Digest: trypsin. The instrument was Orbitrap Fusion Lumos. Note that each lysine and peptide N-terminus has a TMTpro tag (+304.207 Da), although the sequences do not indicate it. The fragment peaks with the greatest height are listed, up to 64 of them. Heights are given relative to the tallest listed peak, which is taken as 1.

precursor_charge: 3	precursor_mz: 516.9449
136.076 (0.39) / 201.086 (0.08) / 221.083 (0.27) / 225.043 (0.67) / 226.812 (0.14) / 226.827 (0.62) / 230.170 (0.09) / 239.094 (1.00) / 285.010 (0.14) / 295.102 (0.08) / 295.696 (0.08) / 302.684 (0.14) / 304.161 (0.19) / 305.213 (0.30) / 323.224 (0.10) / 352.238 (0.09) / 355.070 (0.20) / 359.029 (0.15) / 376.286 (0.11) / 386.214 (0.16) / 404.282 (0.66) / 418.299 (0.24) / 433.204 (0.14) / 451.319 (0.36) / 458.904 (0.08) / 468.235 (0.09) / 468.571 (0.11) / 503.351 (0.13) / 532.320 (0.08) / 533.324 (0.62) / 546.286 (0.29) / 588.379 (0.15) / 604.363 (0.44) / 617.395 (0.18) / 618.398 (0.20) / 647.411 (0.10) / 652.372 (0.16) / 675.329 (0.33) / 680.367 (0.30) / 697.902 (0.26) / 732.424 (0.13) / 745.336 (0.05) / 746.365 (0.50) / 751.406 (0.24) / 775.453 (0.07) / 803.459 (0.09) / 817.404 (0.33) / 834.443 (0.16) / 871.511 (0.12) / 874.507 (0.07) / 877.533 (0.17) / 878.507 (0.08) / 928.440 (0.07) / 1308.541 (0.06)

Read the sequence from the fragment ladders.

The precursor at m/z 516.9449, charge 3+, has a neutral mass of 1547.813 Da.

Series: y; read from: C-terminus; start: water plus a proton (19.018):
y2 304.161: +285.143 = maybe E + R, or V + W; order not shown
y3 433.204: +129.043 = E
y4 546.286: +113.082 = L/I
y5 675.329: +129.043 = E
y6 746.365: +71.036 = A
y7 817.404: +71.039 = A
Last y -> MH+ (whole peptide): 731.42 = a stretch of undetermined residues

Beginning at a proton (1.007), read the b ions from the N-terminus:
b1 404.282: +403.275 = V with the terminal +304.21
b2 533.324: +129.042 = maybe E
b3 604.363: +71.039 = A
b4 732.424: +128.061 = Q
b5 803.459: +71.035 = A

Result: V[129.042 Da]AQAAELE[285.143 Da], incomplete where a mass is shown. L stands for leucine or isoleucine, which have the same mass.

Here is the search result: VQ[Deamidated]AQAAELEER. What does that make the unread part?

129.042: Q[Deamidated], 129.043 by calculation
285.143: ER, 285.144 by calculation
Whole peptide: calculated 1547.812 Da, measured 1547.813.

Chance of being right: 99%
Assigned peaks: y2 at 304.161; intact tag at 305.213; a1 at 376.286; b1 at 404.282; y3 at 433.204; b2 at 533.324; y4 at 546.286; b3 at 604.363; y5 at 675.329; b4 at 732.424; y6 at 746.365; b5 at 803.459; y7 at 817.404; y8-17 at 928.440